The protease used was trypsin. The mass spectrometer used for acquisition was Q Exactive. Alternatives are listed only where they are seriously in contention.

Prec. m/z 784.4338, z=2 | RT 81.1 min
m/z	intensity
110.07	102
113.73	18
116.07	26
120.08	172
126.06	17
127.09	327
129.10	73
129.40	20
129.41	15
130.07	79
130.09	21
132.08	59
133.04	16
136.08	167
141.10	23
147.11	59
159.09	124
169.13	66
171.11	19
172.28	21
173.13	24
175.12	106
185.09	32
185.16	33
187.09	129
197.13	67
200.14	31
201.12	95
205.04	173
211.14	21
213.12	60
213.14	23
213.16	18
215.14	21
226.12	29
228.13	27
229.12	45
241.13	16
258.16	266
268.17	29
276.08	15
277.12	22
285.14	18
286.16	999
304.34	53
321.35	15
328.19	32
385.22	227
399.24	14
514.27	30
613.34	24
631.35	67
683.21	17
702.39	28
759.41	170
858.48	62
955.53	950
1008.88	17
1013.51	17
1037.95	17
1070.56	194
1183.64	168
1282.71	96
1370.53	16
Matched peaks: 175.12 [y1], 631.35 [y6], 702.39 [y7], 759.41 [y8], 858.48 [y9], 955.53 [y10], 1070.56 [y11], 1183.64 [y12], 1282.71 [y13], 286.16 [b2], 385.22 [b3], 613.34 [b5], 258.16 [a2], 169.13 [PV-CO internal], 185.16 [VL-CO internal], 197.13 [PV internal], 200.14 [NI-CO internal], 201.12 [LD-CO internal], 213.16 [VL internal], 228.13 [NI internal], 229.12 [LD internal], 328.19 [VLD internal], 399.24 [WVL internal], 514.27 [WVLD internal], 159.09 [imm W]
First choice: VWVLDPVGAGATNIR - 99%
Mods: none; Precursor error: +0.8 ppm; Explained intensity: 66%